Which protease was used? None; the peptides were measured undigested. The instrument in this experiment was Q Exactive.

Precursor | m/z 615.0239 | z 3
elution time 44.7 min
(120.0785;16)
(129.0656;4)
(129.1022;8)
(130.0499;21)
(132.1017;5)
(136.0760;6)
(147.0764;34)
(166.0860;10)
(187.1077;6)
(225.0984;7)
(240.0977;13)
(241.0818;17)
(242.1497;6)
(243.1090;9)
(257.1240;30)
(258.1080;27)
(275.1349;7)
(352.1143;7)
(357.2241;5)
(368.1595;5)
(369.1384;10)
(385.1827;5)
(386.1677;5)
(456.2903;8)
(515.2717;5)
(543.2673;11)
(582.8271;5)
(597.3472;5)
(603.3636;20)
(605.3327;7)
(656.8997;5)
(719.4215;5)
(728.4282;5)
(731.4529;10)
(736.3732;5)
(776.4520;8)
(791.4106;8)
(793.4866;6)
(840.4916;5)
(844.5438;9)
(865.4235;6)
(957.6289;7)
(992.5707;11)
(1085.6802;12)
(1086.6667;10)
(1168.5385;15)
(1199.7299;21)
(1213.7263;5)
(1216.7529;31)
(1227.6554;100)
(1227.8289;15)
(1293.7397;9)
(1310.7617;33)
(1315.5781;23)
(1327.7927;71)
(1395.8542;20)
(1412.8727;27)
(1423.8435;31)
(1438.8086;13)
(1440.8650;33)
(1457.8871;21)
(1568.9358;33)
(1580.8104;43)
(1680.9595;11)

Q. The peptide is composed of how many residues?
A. Residue count: 15.

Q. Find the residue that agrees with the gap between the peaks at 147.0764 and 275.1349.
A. gap=128.0585; residue=glutamine (Q); residue mass=128.0586

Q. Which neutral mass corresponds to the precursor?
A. With 1.00728 as the proton mass, (m/z − 1.00728) × 3 = 1842.050 Da.

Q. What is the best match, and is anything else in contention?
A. VTRVFKLLQNQIQQQ, very high

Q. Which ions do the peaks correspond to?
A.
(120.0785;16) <Imm-F>
(129.0656;4) <y1-H2O>
(129.1022;8) <unassigned>
(130.0499;21) <y1-NH3>
(132.1017;5) <unassigned>
(136.0760;6) <unassigned>
(147.0764;34) <y1>
(166.0860;10) <unassigned>
(187.1077;6) <unassigned>
(225.0984;7) <unassigned>
(240.0977;13) <unassigned>
(241.0818;17) <unassigned>
(242.1497;6) <int. LQ>
(243.1090;9) <int. QN>
(257.1240;30) <y2-H2O>
(258.1080;27) <y2-NH3>
(275.1349;7) <y2>
(352.1143;7) <unassigned>
(357.2241;5) <b3>
(368.1595;5) <unassigned>
(369.1384;10) <unassigned>
(385.1827;5) <y3-H2O>
(386.1677;5) <y3-NH3>
(456.2903;8) <b4>
(515.2717;5) <unassigned>
(543.2673;11) <unassigned>
(582.8271;5) <unassigned>
(597.3472;5) <unassigned>
(603.3636;20) <b5>
(605.3327;7) <unassigned>
(656.8997;5) <unassigned>
(719.4215;5) <unassigned>
(728.4282;5) <unassigned>
(731.4529;10) <b6>
(736.3732;5) <unassigned>
(776.4520;8) <b13-NH3²⁺>
(791.4106;8) <unassigned>
(793.4866;6) <unassigned>
(840.4916;5) <b14-NH3²⁺>
(844.5438;9) <b7>
(865.4235;6) <unassigned>
(957.6289;7) <b8>
(992.5707;11) <unassigned>
(1085.6802;12) <b9>
(1086.6667;10) <unassigned>
(1168.5385;15) <unassigned>
(1199.7299;21) <b10>
(1213.7263;5) <unassigned>
(1216.7529;31) <unassigned>
(1227.6554;100) <unassigned>
(1227.8289;15) <unassigned>
(1293.7397;9) <unassigned>
(1310.7617;33) <b11-NH3>
(1315.5781;23) <unassigned>
(1327.7927;71) <b11>
(1395.8542;20) <unassigned>
(1412.8727;27) <a12>
(1423.8435;31) <b12-NH3>
(1438.8086;13) <unassigned>
(1440.8650;33) <b12>
(1457.8871;21) <unassigned>
(1568.9358;33) <b13>
(1580.8104;43) <unassigned>
(1680.9595;11) <unassigned>